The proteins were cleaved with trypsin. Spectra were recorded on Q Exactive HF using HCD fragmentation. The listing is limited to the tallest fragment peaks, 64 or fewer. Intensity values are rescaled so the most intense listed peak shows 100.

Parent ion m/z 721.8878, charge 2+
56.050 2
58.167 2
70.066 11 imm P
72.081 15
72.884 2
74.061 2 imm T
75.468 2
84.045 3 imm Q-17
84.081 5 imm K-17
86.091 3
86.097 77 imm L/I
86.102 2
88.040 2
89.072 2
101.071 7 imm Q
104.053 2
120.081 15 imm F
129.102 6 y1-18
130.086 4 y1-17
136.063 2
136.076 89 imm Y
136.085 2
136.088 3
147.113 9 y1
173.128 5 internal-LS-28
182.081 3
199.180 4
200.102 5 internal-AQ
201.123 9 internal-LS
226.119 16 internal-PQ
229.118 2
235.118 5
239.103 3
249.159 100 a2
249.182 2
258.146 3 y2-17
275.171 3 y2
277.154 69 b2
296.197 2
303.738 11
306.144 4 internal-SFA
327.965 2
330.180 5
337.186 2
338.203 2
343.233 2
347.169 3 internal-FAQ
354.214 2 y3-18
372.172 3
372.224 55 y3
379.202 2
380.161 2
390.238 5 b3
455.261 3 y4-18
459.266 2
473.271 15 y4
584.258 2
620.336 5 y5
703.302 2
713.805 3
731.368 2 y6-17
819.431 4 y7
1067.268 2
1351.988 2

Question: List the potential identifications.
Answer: YLLSFAQFTPQK
Chance of being right: 0.99